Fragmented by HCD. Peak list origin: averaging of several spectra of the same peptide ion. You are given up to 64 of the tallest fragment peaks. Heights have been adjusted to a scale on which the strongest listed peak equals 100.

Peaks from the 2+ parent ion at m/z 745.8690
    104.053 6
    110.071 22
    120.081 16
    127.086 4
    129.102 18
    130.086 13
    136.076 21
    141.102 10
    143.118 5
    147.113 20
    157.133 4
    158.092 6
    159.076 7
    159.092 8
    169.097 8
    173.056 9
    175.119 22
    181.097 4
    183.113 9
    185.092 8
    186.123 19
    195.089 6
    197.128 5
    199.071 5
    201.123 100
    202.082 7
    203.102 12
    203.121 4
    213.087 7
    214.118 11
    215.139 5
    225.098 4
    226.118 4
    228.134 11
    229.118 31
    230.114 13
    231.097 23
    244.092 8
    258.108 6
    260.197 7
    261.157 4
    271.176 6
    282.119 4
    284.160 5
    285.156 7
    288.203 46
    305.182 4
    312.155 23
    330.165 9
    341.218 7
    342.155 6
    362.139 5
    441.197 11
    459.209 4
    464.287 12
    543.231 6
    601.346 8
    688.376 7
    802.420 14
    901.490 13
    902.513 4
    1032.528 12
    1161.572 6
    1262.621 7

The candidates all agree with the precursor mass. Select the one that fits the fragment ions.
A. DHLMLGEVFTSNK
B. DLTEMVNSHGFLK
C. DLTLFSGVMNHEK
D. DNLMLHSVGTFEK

Choice B, DLTEMVNSHGFLK. Matched b and y ion counts: 3 for A, 13 for B, 6 for C and 2 for D.

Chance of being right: 0.99
Matched peaks: y1 147.11; y2 260.20; y4 464.29; y5 601.35; y6 688.38; y7 802.42; y8 901.49; y9 1032.53; y10 1161.57; y11 1262.62; b2 229.12; b3 330.17; b4 459.21; y1-H2O 129.10; y1-NH3 130.09; b3-H2O 312.16; b4-H2O 441.20; a2 201.12; int(VN-CO) 186.12; int(HG) 195.09; int(LT-H2O) 197.13; int(NS) 202.08; int(TE-CO) 203.10; int(TE-H2O) 213.09; int(VN) 214.12; int(LT) 215.14; int(SH) 225.10; int(TE) 231.10; int(FL) 261.16; int(SHG) 282.12; int(HGF) 342.16; int(TEM) 362.14; imm. M 104.05; imm. H 110.07; imm. F 120.08